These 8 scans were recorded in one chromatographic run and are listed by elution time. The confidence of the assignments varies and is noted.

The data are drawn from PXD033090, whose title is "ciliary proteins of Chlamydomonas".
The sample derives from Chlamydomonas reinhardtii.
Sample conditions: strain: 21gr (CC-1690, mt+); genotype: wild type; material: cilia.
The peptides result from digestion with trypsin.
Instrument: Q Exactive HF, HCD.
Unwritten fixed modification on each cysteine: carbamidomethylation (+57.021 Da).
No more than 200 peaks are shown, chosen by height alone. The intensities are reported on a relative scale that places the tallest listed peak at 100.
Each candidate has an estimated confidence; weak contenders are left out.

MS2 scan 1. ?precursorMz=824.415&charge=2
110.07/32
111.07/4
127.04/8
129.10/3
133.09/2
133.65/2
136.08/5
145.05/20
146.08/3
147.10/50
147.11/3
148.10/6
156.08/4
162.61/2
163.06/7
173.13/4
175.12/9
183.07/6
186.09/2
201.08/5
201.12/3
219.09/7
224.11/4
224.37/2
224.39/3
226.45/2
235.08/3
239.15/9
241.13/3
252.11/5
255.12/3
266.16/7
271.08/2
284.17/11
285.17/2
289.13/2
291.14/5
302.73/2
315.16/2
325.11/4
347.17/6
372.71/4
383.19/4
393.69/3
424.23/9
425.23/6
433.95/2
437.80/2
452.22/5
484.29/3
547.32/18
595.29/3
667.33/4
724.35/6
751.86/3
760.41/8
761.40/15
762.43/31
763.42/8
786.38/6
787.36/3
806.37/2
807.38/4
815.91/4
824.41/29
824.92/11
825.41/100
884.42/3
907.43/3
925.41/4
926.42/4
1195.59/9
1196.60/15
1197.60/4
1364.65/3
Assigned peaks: 147.11: y1 +K; 284.17: y2 +H; 484.29: y4 +TV; 1195.59: y10; 201.12: b2 +SI; 315.16: b3 +N; 452.22: b4 +H; 129.10: y1-18; 266.16: y2-18; 173.13: a2; 424.23: a4; 110.07: immonium H; 111.07: immonium H+i; 285.17: y2+i; 1196.60: y10+i; 1197.60: y10+2i
Peptide: SINHPEEVQETVHK selected as M+1 (confidence 0.85)
Explained intensity: 20% | Bond coverage: 6 of 13 | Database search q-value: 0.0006 | From protein: Elongation factor 3 (CHLRE_04g222700v5, A8ISZ1)

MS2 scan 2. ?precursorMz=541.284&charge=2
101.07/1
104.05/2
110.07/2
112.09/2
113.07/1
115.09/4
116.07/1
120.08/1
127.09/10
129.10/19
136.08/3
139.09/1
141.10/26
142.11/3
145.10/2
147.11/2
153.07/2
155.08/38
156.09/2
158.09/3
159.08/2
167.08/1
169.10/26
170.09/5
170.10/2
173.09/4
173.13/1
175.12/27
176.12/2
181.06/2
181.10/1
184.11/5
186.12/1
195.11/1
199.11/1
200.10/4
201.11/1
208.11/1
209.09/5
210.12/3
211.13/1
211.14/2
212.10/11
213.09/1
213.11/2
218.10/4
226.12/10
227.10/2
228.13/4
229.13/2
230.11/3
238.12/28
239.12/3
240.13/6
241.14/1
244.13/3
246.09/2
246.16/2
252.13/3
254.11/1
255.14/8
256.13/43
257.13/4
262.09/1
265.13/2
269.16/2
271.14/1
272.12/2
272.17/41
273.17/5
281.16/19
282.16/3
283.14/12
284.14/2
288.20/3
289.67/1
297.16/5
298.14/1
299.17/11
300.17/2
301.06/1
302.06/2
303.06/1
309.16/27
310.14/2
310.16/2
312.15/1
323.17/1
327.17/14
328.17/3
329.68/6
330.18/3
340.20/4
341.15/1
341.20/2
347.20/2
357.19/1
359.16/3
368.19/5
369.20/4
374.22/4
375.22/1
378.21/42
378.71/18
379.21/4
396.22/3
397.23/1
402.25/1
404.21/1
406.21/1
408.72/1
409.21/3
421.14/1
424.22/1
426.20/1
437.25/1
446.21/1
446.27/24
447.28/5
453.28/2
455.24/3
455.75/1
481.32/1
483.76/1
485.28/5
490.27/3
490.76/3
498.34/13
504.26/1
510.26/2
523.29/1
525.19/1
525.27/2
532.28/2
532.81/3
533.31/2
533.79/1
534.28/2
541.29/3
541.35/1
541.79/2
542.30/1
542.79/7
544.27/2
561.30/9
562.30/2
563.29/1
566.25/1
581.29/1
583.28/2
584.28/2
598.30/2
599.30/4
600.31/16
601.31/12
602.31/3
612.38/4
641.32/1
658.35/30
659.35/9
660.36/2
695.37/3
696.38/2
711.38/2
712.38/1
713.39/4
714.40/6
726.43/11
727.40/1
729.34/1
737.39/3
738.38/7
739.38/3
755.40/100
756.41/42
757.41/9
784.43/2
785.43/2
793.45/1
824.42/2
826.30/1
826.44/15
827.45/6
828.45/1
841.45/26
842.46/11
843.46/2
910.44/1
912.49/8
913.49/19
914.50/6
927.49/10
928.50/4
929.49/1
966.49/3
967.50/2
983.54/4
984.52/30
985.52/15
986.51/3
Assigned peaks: 175.12: y1 +R; 246.16: y2 +A; 347.20: y3 +T; 446.27: y4 +V; 561.30: y5 +D; 658.35: y6 +P; 329.68: y6^2; 755.40: y7 +P; 378.21: y7^2; 826.44: y8 +A; 927.49: y9 +T; 984.52: y10 +G; 155.08: b2 +PG; 256.13: b3 +T; 327.17: b4 +A; 424.22: b5 +P; 158.09: y1-17; 229.13: y2-17; 544.27: y5-17; 641.32: y6-17; 737.39: y7-18; 738.38: y7-17; 455.24: y9-18^2; 483.76: y10-18^2; 238.12: b3-18; 309.16: b4-18; 406.21: b5-18; 127.09: a2; 228.13: a3; 299.17: a4; 396.22: a5; 532.28: parent-18^2; 541.29: parent^2; 141.10: int. AP-28; 145.10: int. TA-28; 159.08: int. GT; 169.10: int. AP; 173.09: int. TA; 195.11: int. PP; 212.10: int. GTA-18; 213.09: int. PD; 230.11: int. GTA; 312.15: int. PDV; 409.21: int. PPDV; 581.29: int. PPDVTA; 112.09: immonium R-17; 142.11: int. AP-28+i; 156.09: b2+i; 170.10: int. AP+i; 176.12: y1+i; 213.11: int. GTA-18+i; 239.12: b3-18+i; 257.13: b3+i; 300.17: a4+i; 310.16: b4-18+i; 328.17: b4+i; 330.18: y6^2+i; 378.71: y7^2+i; 379.21: y7^2+2i; 397.23: a5+i; 447.28: y4+i; 455.75: y9-18^2+i; 541.79: parent^2+i; 562.30: y5+i; 659.35: y6+i; 660.36: y6+2i; 739.38: y7-17+i; 756.41: y7+i; 757.41: y7+2i; 827.45: y8+i; 828.45: y8+2i; 928.50: y9+i; 985.52: y10+i
Peptide: PGTAPPDVTAR (confidence 0.99)
Explained intensity: 61% | Bond coverage: 10 of 10 | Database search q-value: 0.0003 | From protein: Uncharacterized protein (CHLRE_12g484900v5, A0A2K3D1R4)

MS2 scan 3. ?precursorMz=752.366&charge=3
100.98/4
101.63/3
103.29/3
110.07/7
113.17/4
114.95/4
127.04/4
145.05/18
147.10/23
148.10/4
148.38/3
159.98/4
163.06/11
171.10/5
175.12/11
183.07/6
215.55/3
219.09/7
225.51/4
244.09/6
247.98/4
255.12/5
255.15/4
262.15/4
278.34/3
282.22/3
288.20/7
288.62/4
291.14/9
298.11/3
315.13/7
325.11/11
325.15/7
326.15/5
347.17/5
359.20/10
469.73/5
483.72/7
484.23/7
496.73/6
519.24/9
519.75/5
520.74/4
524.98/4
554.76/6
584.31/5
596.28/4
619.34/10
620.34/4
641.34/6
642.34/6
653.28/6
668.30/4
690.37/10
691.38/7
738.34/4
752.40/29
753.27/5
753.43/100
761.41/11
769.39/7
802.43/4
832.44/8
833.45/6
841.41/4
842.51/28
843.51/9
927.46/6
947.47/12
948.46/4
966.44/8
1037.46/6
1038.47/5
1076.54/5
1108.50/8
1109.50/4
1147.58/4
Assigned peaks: 175.12: y1 +R; 288.20: y2 +L; 619.34: y5 +TTE; 690.37: y6 +A; 761.41: y7 +A; 832.44: y8 +A; 947.47: y9 +D; 596.28: b7; 738.34: b9 +AA; 966.44: b12 +GGN; 483.72: b12^2; 1037.46: b13 +A; 519.24: b13^2; 1108.50: b14 +A; 554.76: b14^2; 325.15: b8-18^2; 110.07: immonium H; 484.23: b12^2+i; 620.34: y5+i; 691.38: y6+i; 833.45: y8+i; 1038.47: b13+i; 1109.50: b14+i
Peptide: AASSAAHAAGGNAAAQDAAATTELR selected as M+1 (confidence 0.98)
Explained intensity: 27% | Bond coverage: 12 of 24 | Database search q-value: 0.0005 | From protein: PAS domain-containing protein (CHLRE_10g429750v5, A0A2K3D9S2)

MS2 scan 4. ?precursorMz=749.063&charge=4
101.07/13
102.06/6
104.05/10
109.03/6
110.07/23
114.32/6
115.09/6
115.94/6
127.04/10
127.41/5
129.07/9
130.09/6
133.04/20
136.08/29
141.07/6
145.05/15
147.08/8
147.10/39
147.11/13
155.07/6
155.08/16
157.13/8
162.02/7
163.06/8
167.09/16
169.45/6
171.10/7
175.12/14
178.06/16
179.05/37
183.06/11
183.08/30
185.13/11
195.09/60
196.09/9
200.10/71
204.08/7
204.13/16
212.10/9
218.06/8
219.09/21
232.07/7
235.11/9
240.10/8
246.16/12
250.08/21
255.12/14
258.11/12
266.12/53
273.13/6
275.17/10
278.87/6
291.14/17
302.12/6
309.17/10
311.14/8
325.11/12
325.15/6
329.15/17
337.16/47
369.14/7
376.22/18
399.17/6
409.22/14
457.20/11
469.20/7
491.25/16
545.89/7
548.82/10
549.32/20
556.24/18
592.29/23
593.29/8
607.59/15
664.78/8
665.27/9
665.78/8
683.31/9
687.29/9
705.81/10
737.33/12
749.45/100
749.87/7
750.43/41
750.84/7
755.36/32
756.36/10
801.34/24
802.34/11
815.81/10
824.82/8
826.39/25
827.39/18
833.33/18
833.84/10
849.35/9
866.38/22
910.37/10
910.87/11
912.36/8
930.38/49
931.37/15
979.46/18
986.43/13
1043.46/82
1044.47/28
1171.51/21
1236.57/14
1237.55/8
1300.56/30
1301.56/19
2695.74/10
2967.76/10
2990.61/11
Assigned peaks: 147.11: y1 +K; 204.13: y2 +G; 275.17: y3 +A; 376.22: y4 +T; 491.25: y5 +D; 592.29: y6 +T; 755.36: y7 +Y; 826.39: y8 +A; 986.43: y9 +C; 664.78: y13^2; 195.09: b2 +GH; 266.12: b3 +A; 337.16: b4 +A; 849.35: b9; 833.33: b15^2; 910.37: b17^2 +PG; 130.09: y1-17; 824.82: b15-17^2; 167.09: a2; 309.17: a4; 102.06: immonium E; 104.05: immonium M; 110.07: immonium H; 133.04: immonium C(cam); 136.08: immonium Y; 196.09: b2+i; 756.36: y7+i; 827.39: y8+i; 910.87: b17^2+i
Peptide: GHAAPNN(deam)GEYHYHSEPGMGCAYTDTAGK (confidence 0.80); GHAAPN(deam)NGEYHYHSEPGMGCAYTDTAGK (confidence 0.15)
Positional isomers that this scan does not fully resolve.
From protein: YHYH domain-containing protein (CHLRE_10g437000v5, A0A2K3DA91)

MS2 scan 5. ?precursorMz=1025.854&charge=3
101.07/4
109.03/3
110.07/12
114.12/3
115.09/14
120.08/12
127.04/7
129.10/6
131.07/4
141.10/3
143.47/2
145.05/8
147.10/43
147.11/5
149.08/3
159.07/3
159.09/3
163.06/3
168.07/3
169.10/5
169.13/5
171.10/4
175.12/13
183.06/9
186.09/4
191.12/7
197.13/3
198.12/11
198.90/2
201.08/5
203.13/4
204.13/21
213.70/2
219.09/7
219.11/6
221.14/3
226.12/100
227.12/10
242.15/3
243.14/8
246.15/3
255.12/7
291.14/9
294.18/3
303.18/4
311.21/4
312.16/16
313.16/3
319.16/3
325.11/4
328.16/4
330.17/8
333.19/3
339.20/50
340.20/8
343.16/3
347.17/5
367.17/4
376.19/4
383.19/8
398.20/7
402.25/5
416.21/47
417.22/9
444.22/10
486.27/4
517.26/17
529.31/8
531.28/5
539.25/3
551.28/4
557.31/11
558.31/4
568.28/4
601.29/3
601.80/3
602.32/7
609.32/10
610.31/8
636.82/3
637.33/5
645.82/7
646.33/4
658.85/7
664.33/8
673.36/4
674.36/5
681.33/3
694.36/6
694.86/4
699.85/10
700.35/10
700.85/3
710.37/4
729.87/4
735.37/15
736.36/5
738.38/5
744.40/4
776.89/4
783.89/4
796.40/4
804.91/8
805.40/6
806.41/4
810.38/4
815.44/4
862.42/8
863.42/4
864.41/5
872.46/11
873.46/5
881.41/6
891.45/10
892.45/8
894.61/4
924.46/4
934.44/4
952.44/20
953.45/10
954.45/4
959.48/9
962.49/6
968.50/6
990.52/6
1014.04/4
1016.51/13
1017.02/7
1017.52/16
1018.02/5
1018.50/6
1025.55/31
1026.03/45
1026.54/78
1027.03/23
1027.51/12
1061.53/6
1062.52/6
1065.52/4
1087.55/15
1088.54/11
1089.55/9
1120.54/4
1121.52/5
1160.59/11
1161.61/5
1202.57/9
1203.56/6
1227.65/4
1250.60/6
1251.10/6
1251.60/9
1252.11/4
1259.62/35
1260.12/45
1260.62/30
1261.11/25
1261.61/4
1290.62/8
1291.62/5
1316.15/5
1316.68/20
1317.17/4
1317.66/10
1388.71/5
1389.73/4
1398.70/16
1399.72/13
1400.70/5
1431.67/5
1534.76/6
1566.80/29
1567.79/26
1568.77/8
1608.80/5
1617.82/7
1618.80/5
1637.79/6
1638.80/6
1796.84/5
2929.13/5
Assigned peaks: 175.12: y1 +R; 303.18: y2 +Q; 402.25: y3 +V; 531.28: y4 +E; 602.32: y5 +A; 673.36: y6 +A; 744.40: y7 +A; 815.44: y8 +A; 872.46: y9 +G; 959.48: y10 +S; 1016.51: y11 +G; 1087.55: y12 +A; 1202.57: y13 +D; 1398.70: y15 +PV; 699.85: y15^2; 735.37: y16^2 +A; 1566.80: y17 +P; 783.89: y17^2; 1017.52: y22^2; 1088.54: y24^2 +AA; 1259.62: y28^2; 1316.15: y29^2 +L; 219.11: b2 +FA; 444.22: b4 +PQ; 557.31: b5 +L; 1250.60: y28-18^2; 637.33: b6-17; 191.12: a2; 529.31: a5; 312.16: int. PVD; 339.20: int. PQL; 343.16: int. PSSA; 367.17: int. HSAA; 383.19: int. APVD; 551.28: int. PAPVDA; 101.07: immonium Q; 110.07: immonium H; 120.08: immonium F; 340.20: int. PQL+i; 558.31: b5+i; 700.35: y15^2+i; 700.85: y15^2+2i; 873.46: y9+i; 1018.02: y22^2+i; 1203.56: y13+i; 1251.10: y28-18^2+i; 1251.60: y28-18^2+2i; 1252.11: y28-18^2+3i; 1260.12: y28^2+i; 1260.62: y28^2+2i; 1261.11: y28^2+3i; 1567.79: y17+i
Peptide: FAPQLPSSAAATHSAAPAPVDAGSGAAAAEVQR selected as M+1 (confidence 0.99)
Explained intensity: 35% | Bond coverage: 21 of 32 | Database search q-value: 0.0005 | From protein: Cyclic nucleotide-binding domain-containing protein (CHLRE_02g093850v5, A0A2K3E1G8)

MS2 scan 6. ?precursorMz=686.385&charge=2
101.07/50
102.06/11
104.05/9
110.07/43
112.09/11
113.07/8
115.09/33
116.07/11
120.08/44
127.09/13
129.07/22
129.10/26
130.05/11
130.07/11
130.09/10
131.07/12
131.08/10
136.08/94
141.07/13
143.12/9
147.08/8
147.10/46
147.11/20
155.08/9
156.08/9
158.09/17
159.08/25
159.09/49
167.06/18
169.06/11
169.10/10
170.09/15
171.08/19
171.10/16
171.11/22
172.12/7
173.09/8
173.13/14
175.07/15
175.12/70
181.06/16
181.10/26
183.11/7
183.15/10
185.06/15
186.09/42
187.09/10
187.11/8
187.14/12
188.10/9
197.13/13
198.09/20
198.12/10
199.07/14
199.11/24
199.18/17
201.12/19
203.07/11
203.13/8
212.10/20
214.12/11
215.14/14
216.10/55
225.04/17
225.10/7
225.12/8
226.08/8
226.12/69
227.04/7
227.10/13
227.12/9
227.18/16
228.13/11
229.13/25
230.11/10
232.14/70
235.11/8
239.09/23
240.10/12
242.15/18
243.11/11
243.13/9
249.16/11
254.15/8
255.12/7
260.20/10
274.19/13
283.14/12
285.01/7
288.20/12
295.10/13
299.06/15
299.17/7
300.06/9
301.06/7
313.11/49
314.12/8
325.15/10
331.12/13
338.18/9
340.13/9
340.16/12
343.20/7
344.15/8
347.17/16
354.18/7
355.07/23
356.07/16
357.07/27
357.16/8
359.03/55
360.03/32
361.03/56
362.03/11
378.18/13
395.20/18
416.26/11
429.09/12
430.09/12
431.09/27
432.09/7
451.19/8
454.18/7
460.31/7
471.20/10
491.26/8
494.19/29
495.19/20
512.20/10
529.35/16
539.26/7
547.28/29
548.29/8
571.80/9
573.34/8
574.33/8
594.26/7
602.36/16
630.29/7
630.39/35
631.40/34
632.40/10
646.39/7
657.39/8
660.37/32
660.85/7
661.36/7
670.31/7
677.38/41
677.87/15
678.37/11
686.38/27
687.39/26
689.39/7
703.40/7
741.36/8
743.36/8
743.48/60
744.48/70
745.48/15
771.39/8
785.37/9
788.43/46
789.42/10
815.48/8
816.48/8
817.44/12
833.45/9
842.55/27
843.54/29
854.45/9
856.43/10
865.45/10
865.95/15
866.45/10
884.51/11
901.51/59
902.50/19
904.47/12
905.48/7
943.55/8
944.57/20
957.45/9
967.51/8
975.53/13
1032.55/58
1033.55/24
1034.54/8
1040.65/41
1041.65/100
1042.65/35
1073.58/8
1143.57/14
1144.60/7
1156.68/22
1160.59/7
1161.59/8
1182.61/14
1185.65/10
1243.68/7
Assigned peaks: 175.12: y1 +R; 288.20: y2 +L; 416.26: y3 +Q; 529.35: y4 +L; 630.39: y5 +T; 743.48: y6 +L; 842.55: y7 +V; 1040.65: y9 +PT; 216.10: b2 +QS; 331.12: b3 +D; 158.09: y1-17; 198.09: b2-18; 199.07: b2-17; 313.11: b3-18; 512.20: b5-17; 101.07: a1; 188.10: a2; 677.38: parent-17^2; 343.20: int. TLQ; 112.09: immonium R-17; 314.12: b3-18+i; 744.48: y6+i; 745.48: y6+2i; 1041.65: y9+i; 1042.65: y9+2i
Peptide: QSDPTVLTLQLR selected as M+1 (confidence 0.90)
Explained intensity: 22% | Bond coverage: 9 of 11 | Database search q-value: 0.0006 | From protein: Intraflagellar transport protein 46 (IFT46, A2T2X4)

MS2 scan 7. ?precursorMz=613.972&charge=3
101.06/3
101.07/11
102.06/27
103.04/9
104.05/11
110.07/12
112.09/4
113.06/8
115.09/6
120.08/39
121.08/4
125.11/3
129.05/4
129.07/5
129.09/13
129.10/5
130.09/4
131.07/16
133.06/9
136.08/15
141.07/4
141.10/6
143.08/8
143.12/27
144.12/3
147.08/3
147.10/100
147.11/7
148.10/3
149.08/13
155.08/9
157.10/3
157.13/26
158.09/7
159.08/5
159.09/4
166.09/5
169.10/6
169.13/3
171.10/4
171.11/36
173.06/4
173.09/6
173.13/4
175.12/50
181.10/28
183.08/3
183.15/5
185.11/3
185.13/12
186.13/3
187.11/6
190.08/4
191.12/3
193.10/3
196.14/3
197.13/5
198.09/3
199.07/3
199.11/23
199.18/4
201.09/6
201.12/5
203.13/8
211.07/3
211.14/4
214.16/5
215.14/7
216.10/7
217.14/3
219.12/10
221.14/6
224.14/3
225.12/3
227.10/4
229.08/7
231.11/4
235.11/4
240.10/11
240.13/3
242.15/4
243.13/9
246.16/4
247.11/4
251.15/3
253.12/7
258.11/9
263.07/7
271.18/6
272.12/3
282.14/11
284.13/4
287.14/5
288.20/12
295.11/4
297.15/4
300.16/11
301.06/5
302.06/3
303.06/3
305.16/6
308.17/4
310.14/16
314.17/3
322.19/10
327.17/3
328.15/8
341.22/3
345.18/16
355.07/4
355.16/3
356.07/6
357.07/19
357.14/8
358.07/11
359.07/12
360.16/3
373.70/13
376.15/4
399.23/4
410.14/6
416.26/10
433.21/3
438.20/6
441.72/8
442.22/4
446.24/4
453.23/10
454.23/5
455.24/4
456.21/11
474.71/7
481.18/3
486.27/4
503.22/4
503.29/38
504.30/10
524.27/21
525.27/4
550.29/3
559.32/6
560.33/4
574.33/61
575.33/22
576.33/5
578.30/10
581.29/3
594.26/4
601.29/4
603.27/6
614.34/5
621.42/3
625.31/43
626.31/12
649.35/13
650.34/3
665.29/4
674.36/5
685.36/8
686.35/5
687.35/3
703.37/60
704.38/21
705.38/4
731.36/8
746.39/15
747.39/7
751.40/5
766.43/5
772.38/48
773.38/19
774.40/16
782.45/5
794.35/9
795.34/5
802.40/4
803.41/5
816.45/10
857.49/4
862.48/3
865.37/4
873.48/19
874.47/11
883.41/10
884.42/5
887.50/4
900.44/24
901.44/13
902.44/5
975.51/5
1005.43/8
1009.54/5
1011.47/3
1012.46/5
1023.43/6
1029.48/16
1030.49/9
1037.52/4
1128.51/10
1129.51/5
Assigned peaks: 175.12: y1 +R; 288.20: y2 +L; 416.26: y3 +Q; 503.29: y4 +S; 574.33: y5 +A; 703.37: y6 +E; 816.45: y7 +L; 873.48: y8 +G; 884.42: y16^2; 185.13: b2 +AL; 300.16: b3 +D; 594.26: b5 +M(ox)F; 665.29: b6 +A; 794.35: b7 +E; 865.37: b8 +A; 1023.43: b10 +TG; 158.09: y1-17; 271.18: y2-17; 399.23: y3-17; 486.27: y4-17; 685.36: y6-18; 686.35: y6-17; 282.14: b3-18; 1005.43: b10-18; 157.13: a2; 272.12: int. AEA; 287.14: int. ASQ; 314.17: int. LEA; 376.15: int. LDM(ox); 410.14: int. DM(ox)F; 481.18: int. DM(ox)FA; 101.07: immonium Q; 102.06: immonium E; 104.05: immonium M; 112.09: immonium R-17; 120.08: immonium F; 121.08: immonium F+i; 186.13: b2+i; 504.30: y4+i; 575.33: y5+i; 687.35: y6-17+i; 704.38: y6+i; 705.38: y6+2i
Peptide: ALDM(ox)FAEATGLEASQLR selected as M+1 (confidence 0.99)
Explained intensity: 31% | Bond coverage: 15 of 16 | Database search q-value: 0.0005 | From protein: Uncharacterized protein (CHLRE_10g424250v5, A8ICC1)

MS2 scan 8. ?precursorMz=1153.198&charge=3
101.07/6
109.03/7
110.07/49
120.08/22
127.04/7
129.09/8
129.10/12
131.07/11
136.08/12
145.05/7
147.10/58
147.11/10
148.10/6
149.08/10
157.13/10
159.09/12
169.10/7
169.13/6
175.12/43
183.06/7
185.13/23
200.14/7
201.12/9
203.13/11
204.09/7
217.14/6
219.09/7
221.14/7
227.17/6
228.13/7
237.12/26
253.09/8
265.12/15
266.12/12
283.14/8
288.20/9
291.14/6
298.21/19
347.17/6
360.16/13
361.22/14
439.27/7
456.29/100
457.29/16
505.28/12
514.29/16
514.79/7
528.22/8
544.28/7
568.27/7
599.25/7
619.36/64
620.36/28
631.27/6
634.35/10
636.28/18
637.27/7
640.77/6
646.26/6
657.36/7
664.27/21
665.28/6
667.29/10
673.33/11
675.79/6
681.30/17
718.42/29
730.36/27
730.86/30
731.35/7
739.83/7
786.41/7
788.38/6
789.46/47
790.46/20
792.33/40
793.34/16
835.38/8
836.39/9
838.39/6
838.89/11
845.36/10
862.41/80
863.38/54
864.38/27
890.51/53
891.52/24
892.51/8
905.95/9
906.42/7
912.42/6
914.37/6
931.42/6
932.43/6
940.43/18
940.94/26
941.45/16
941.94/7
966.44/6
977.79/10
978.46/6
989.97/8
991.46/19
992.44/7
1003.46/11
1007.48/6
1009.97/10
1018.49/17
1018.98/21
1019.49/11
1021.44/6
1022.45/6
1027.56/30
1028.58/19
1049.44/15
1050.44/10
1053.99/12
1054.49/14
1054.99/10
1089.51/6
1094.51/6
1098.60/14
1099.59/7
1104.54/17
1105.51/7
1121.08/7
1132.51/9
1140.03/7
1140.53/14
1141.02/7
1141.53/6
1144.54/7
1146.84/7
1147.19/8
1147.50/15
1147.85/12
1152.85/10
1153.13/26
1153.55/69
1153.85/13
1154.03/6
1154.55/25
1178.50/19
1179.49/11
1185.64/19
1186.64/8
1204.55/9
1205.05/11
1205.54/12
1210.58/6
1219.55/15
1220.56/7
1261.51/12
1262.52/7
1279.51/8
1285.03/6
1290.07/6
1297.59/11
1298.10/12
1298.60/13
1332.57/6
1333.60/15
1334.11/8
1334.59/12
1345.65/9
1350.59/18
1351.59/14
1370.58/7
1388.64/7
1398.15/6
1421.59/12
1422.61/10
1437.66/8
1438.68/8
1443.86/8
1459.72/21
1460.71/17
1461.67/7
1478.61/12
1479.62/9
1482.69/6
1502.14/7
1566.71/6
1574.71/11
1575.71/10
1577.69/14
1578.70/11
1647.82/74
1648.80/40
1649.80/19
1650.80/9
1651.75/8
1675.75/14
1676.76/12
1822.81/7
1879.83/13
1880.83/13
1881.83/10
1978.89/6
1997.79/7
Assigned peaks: 175.12: y1 +R; 288.20: y2 +L; 456.29: y4 +PA; 619.36: y5 +Y; 718.42: y6 +V; 789.46: y7 +A; 890.51: y8 +T; 1027.56: y9 +H; 514.29: y9^2; 1098.60: y10 +A; 1185.64: y11 +S; 1345.65: y12 +C; 673.33: y12^2; 1459.72: y14 +GG; 730.36: y14^2; 1574.71: y15 +D; 838.39: y16^2 +T; 940.43: y18^2 +GF; 989.97: y19^2 +V; 1018.49: y20^2 +G; 1053.99: y21^2 +A; 1089.51: y22^2 +A; 1140.03: y23^2 +T; 1204.55: y24^2 +E; 1297.59: y25^2 +W; 265.12: b2 +TY; 664.27: b5 +FDH; 792.33: b6 +Q; 863.38: b7 +A; 1049.44: b8 +W; 1178.50: b9 +E; 1279.51: b10 +T; 1350.59: b11 +A; 675.79: b11^2; 1421.59: b12 +A; 1478.61: b13 +G; 739.83: b13^2; 1577.69: b14 +V; 439.27: y4-17; 505.28: y9-18^2; 931.42: y18-18^2; 1009.97: y20-17^2; 1388.64: y27-17^2; 646.26: b5-18; 845.36: b7-18; 1261.51: b10-18; 631.27: b10-18^2; 1332.57: b11-18; 237.12: a2; 636.28: a5; 1146.84: parent-18^3; 1147.19: parent-17^3; 157.13: int. AL-28; 169.10: int. PA; 185.13: int. AL; 228.13: int. AGV; 253.09: int. DH; 266.12: int. HQ; 528.22: int. FDHQ; 101.07: immonium Q; 110.07: immonium H; 120.08: immonium F; 136.08: immonium Y; 159.09: immonium W; 457.29: y4+i; 514.79: y9^2+i; 620.36: y5+i; 665.28: b5+i; 730.86: y14^2+i; 790.46: y7+i; 793.34: b6+i; 838.89: y16^2+i; 891.52: y8+i; 940.94: y18^2+i; 941.45: y18^2+2i; 941.94: y18^2+3i; 1050.44: b8+i; 1054.49: y21^2+i; 1054.99: y21^2+2i; 1140.53: y23^2+i; 1141.02: y23^2+2i; 1141.53: y23^2+3i; 1186.64: y11+i; 1205.05: y24^2+i; 1262.52: b10-18+i; 1298.10: y25^2+i; 1298.60: y25^2+2i; 1351.59: b11+i; 1460.71: y14+i; 1479.62: b13+i; 1575.71: y15+i; 1578.70: b14+i
Peptide: TYFDHQAWETAAGVGFTDGGCSAHTAVYPALR selected as M+1 (confidence 0.99)
Explained intensity: 54% | Bond coverage: 25 of 31 | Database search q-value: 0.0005 | From protein: Uncharacterized protein (CHLRE_03g212305v5, A0A2K3DZW8)